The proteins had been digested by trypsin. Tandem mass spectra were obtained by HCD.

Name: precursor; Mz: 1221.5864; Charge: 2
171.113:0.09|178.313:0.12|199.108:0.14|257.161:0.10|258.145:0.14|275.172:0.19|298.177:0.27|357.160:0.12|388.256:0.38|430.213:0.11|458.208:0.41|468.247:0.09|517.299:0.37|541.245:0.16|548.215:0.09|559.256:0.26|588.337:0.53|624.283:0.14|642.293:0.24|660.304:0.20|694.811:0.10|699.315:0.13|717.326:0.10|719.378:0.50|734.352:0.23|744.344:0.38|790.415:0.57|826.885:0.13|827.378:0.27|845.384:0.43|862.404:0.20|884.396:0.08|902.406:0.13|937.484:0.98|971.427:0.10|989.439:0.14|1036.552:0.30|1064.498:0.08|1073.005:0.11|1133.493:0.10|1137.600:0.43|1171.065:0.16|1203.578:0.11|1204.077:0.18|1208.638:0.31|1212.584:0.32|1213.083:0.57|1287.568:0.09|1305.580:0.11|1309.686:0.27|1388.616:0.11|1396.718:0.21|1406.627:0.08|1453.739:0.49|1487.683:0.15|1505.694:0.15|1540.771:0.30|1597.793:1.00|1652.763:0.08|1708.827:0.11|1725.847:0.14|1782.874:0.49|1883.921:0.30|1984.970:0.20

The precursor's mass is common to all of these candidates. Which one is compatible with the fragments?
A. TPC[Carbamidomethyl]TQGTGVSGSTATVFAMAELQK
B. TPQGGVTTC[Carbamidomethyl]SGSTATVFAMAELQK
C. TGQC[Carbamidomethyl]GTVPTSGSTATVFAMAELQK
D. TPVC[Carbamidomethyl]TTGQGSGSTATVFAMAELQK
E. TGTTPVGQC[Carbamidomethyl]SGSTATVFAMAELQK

Best fit: D
The number of matched b and y ions is 23 for A, 23 for B, 22 for C, 35 for D and 23 for E.

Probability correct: 99%
Fragment annotation:
a2 171.113
b2 199.108
y2-18 257.161
y2-17 258.145
y2 275.172
b3 298.177
internal PVC[Carbamidomethyl] 357.160
y3 388.256
a4 430.213
b4 458.208
y4 517.299
b5-18 541.245
b5 559.256
y5 588.337
b6-18 642.293
b6 660.304
b7-18 699.315
b7 717.326
y6 719.378
y7 790.415
b8-18 827.378
b8 845.384
b9-18 884.396
b9 902.406
y8 937.484
b10-18 971.427
b10 989.439
y9 1036.552
y21-17^2+ 1064.498
y21^2+ 1073.005
b12 1133.493
y10 1137.600
y23^2+ 1171.065
y11 1208.638
prec-18^2+ 1212.584
prec-17^2+ 1213.083
b14-18 1287.568
b14 1305.580
y12 1309.686
b15-18 1388.616
y13 1396.718
b15 1406.627
y14 1453.739
b16-18 1487.683
b16 1505.694
y15 1540.771
y16 1597.793
b17 1652.763
y17-17 1708.827
y17 1725.847
y18 1782.874
y19 1883.921
y20 1984.970